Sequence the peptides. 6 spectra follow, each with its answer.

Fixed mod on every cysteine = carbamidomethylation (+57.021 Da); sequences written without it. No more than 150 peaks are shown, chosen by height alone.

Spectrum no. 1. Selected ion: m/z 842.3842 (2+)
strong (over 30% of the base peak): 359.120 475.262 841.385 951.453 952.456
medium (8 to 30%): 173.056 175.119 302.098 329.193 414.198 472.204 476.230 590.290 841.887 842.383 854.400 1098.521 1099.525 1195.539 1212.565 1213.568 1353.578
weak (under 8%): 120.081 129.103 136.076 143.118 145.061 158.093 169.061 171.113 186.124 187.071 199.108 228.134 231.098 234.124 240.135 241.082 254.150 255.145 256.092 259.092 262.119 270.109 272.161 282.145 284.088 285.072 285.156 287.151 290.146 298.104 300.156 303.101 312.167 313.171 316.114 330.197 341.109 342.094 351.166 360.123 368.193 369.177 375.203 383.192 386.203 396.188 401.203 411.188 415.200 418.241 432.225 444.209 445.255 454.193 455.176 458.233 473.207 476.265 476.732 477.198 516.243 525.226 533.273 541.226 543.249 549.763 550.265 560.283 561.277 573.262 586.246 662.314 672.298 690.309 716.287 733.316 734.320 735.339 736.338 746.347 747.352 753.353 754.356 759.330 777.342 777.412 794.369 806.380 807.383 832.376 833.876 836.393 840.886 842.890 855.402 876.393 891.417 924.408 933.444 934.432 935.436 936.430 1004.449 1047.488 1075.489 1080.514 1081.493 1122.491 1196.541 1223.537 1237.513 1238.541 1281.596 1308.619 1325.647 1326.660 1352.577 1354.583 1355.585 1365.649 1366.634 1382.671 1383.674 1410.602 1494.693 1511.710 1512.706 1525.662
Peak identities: 120.081 is immonium F, 136.076 is immonium Y, 143.118 is internal GL-CO, 145.061 is a1, 158.093 is y1-NH3, 169.061 is internal EG-H2O, 171.113 is internal GL, 173.056 is b1, 175.119 is y1, 186.124 is internal GK, 187.071 is internal EG, 199.108 is internal PT, 228.134 is internal LN, 234.124 is internal NF-CO, 262.119 is internal NF, 282.145 is internal EGL-H2O, 284.088 is b2-H2O, 285.156 is internal GLN, 290.146 is y2, 300.156 is internal EGL, 302.098 is b2, 303.101 is b2 M+1, 341.109 is b3-H2O, 359.120 is b3, 360.123 is b3 M+1, 375.203 is internal LNF, 414.198 is internal EGLN, 415.200 is internal EGLN M+1, 418.241 is y3, 432.225 is internal GLNF, 444.209 is a4, 454.193 is b4-H2O, 458.233 is y4-NH3, 472.204 is b4, 473.207 is b4 M+1, 475.262 is y4, 476.230 is y8++, 476.265 is y4 M+1, 476.732 is y8++ M+1, 477.198 is internal PTYD, 549.763 is y9++, 550.265 is y9++ M+1, 573.262 is y5-NH3, 586.246 is b5, 590.290 is y5, 662.314 is internal PTYDGK, 716.287 is b6-NH3, 733.316 is b6, 734.320 is b6 M+1, 735.339 is y6-H2O, 736.338 is y6-H2O M+1, 747.352 is y13-H2O++, 753.353 is y6, 754.356 is y6 M+1, 833.876 is precursor-NH3++, 836.393 is y7-H2O, 842.383 is precursor++, 842.890 is precursor++ M+1, 854.400 is y7, 855.402 is y7 M+1, 933.444 is y8-H2O, 934.432 is y8-NH3, 935.436 is y8-NH3 M+1, 951.453 is y8, 952.456 is y8 M+1, 1080.514 is y9-H2O, 1081.493 is y9-NH3, 1098.521 is y9, 1099.525 is y9 M+1, 1195.539 is y10-NH3, 1196.541 is y10-NH3 M+1, 1212.565 is y10, 1213.568 is y10 M+1, 1308.619 is y11-NH3, 1325.647 is y11, 1326.660 is y11 M+1, 1365.649 is y12-NH3, 1382.671 is y12, 1383.674 is y12 M+1, 1494.693 is y13-NH3, 1511.710 is y13, 1512.706 is y13 M+1
Putative IDs:
#1 [Carbamyl]-EEGLNFPTYDGKDR: 0.99

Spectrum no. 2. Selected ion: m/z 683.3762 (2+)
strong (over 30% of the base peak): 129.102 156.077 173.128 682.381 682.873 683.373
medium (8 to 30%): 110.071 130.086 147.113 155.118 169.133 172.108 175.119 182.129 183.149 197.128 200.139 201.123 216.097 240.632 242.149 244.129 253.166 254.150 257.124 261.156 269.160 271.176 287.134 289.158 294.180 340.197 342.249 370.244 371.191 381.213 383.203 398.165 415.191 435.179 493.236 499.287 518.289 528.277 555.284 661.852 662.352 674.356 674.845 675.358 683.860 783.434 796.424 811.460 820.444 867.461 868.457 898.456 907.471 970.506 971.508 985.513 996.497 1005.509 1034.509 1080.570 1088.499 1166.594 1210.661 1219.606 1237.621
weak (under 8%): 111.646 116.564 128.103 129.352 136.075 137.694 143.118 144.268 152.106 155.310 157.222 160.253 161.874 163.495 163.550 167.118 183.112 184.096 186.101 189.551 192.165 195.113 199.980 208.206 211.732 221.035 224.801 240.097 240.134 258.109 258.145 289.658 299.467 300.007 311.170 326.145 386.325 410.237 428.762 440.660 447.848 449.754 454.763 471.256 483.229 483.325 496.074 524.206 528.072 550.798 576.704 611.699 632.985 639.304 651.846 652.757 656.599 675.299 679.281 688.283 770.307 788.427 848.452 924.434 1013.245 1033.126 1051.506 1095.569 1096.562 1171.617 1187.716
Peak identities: 110.071 is immonium H, 156.077 is y1, 182.129 is b2-H2O, 183.112 is b2-NH3, 200.139 is b2, 242.149 is internal AAV, 253.166 is b3-H2O, 254.150 is b3-NH3, 269.160 is y2, 271.176 is b3, 287.134 is internal SQA, 340.197 is y3, 342.249 is a4, 370.244 is b4, 371.191 is internal AAVE, 415.191 is internal QSQA, 449.754 is b9++, 499.287 is b5, 555.284 is y5, 674.356 is precursor-H2O++, 683.373 is precursor++, 796.424 is y7, 811.460 is b8, 867.461 is y8, 868.457 is y8 M+1, 996.497 is y9, 1080.570 is b11-NH3, 1095.569 is y10, 1166.594 is y11, 1210.661 is b12
Putative IDs:
#1 KAAVEALQSQALH: 0.99

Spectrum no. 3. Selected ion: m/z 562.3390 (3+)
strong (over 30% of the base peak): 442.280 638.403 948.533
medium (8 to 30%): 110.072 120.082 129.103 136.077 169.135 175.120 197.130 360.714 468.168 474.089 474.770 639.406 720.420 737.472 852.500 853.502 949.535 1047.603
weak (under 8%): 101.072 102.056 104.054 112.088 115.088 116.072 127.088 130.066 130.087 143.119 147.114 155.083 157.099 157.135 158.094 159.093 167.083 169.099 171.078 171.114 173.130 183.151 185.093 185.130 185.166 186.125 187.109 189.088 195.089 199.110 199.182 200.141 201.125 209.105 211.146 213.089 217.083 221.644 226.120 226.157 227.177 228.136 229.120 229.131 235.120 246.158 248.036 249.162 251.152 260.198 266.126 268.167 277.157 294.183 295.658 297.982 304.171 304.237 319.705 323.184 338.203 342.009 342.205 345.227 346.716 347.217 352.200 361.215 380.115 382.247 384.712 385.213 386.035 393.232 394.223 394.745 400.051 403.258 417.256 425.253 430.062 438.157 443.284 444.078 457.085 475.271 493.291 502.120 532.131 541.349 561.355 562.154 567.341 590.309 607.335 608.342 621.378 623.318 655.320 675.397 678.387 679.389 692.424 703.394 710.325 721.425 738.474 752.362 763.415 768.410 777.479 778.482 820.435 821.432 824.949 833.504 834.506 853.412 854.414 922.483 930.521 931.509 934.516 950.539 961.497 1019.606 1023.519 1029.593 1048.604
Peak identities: 110.072 is immonium H, 112.088 is immonium R-NH3, 143.119 is internal AV-CO, 158.094 is y1-NH3, 169.099 is b2-NH3, 169.135 is internal VP-CO, 171.114 is internal AV, 175.120 is y1, 186.125 is b2, 195.089 is internal GH, 197.130 is internal VP, 199.182 is internal LL-CO, 200.141 is internal NL-CO, 201.125 is internal LD-CO, 209.105 is internal HA, 221.644 is y4++, 227.177 is internal LL, 228.136 is internal NL, 229.120 is internal LD, 229.131 is y2-NH3, 246.158 is y2, 266.126 is internal GHA, 268.167 is internal PVA, 294.183 is internal PVP, 295.658 is b6-NH3++, 304.171 is b6++, 319.705 is y6++, 323.184 is b3, 342.205 is internal LLD, 345.227 is y3, 352.200 is b7-NH3++, 360.714 is b7++, 361.215 is b7++ M+1, 394.223 is b4, 417.256 is b8++, 425.253 is y4-NH3, 442.280 is y4, 443.284 is y4 M+1, 474.770 is b9++, 475.271 is b9++ M+1, 493.291 is b5, 541.349 is y5, 590.309 is b6-NH3, 607.335 is b6, 608.342 is b6 M+1, 621.378 is y6-NH3, 638.403 is y6, 639.406 is y6 M+1, 692.424 is a7, 703.394 is b7-NH3, 720.420 is b7, 721.425 is b7 M+1, 737.472 is y7, 738.474 is y7 M+1, 833.504 is b8, 834.506 is b8 M+1, 852.500 is y8, 853.502 is y8 M+1, 930.521 is b9-H2O, 931.509 is b9-NH3, 948.533 is b9, 949.535 is b9 M+1, 950.539 is b9 M+2, 1019.606 is a10, 1029.593 is b10-H2O, 1047.603 is b10, 1048.604 is b10 M+1
Putative IDs:
#1 KGHAVNLLDVPVPVAR: 0.99

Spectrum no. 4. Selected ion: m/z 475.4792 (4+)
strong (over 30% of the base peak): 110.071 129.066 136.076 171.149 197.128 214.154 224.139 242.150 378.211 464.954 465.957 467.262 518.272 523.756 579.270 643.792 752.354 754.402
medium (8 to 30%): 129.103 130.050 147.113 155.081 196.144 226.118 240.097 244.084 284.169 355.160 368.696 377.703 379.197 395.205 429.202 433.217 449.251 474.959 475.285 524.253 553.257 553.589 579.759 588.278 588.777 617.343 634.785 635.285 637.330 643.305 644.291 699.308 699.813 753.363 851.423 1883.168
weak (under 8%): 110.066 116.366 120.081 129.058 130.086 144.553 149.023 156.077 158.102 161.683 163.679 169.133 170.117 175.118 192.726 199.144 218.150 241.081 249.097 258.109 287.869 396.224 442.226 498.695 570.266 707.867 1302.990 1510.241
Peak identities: 110.071 is immonium H, 120.081 is immonium F, 129.066 is internal GA, 129.103 is y1-H2O, 130.086 is y1-NH3, 136.076 is immonium Y, 147.113 is y1, 155.081 is internal PG, 214.154 is a2, 224.139 is b2-H2O, 226.118 is internal PGA, 240.097 is internal EQ-H2O, 242.150 is b2, 258.109 is internal EQ, 284.169 is y2, 355.160 is internal PGAE, 368.696 is y6-H2O++, 377.703 is y6++, 378.211 is b4-H2O, 379.197 is b4-NH3, 396.224 is b4, 433.217 is y7-H2O++, 442.226 is y7++, 449.251 is b5-H2O, 467.262 is b5, 518.272 is y4, 523.756 is y8++, 524.253 is y8++ M+1, 553.257 is y14+++, 553.589 is y14+++ M+1, 579.270 is b6-NH3, 579.759 is y9-NH3++, 588.278 is y9++, 588.777 is y9++ M+1, 617.343 is y5, 643.305 is y10-H2O++, 643.792 is y10-NH3++, 644.291 is y10-NH3++ M+1, 752.354 is y12++, 754.402 is y6
Putative IDs:
#1 QIPGAEQEYEHVSFHK: 0.99

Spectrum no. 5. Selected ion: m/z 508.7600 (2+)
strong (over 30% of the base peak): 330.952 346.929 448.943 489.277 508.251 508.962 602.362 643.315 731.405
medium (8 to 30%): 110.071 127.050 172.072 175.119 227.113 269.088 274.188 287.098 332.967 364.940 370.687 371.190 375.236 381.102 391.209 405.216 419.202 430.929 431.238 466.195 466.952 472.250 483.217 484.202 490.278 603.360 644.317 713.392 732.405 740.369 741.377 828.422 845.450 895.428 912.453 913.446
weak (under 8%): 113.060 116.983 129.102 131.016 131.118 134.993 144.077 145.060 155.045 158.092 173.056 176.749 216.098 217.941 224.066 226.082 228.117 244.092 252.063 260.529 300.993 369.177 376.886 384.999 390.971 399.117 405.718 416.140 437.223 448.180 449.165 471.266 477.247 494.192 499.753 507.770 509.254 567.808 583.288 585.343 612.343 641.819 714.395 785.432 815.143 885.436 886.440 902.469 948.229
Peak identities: 144.077 is a2, 155.045 is b2-NH3, 158.092 is y1-NH3, 172.072 is b2, 175.119 is y1, 216.098 is internal NT, 226.082 is internal NE-H2O, 244.092 is internal NE, 269.088 is b3-NH3, 274.188 is y2, 375.236 is y3, 471.266 is y4-H2O, 472.250 is y4-NH3, 489.277 is y4, 490.278 is y4 M+1, 499.753 is precursor-H2O++, 602.362 is y5, 603.360 is y5 M+1, 713.392 is y6-H2O, 714.395 is y6-H2O M+1, 731.405 is y6, 732.405 is y6 M+1, 828.422 is y7-NH3, 845.450 is y7, 885.436 is y8-NH3, 886.440 is y8-NH3 M+1, 902.469 is y8
Putative IDs:
#1 NGNELNTVR: 0.99

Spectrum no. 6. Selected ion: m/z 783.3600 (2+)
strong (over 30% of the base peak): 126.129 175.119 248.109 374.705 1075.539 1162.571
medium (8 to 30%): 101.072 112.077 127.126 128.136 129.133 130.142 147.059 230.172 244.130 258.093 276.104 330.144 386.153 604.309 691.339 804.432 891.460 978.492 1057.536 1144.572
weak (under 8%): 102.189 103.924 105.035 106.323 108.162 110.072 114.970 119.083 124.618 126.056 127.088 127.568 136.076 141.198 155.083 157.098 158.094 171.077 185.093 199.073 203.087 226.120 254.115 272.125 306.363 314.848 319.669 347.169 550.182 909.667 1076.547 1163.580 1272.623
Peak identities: 101.072 is immonium Q, 147.059 is a1, 157.098 is internal VG, 158.094 is y1-NH3, 175.119 is y1, 185.093 is internal SP, 226.120 is internal SVG-H2O, 244.130 is internal SVG, 248.109 is a2, 254.115 is internal SPS-H2O, 258.093 is b2-H2O, 272.125 is internal SPS, 276.104 is b2, 330.144 is y3-NH3, 347.169 is y3, 386.153 is b3-H2O, 604.309 is y6, 691.339 is y7, 804.432 is y8, 891.460 is y9, 978.492 is y10, 1057.536 is y11-H2O, 1075.539 is y11, 1076.547 is y11 M+1, 1144.572 is y12-H2O, 1162.571 is y12, 1163.580 is y12 M+1, 1272.623 is y13-H2O
Putative IDs:
#1 [Carbamyl]-MTQSPSSLSASVGDR: 0.90

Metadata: Sample origin: Homo sapiens. The technique used to fragment the peptides was HCD.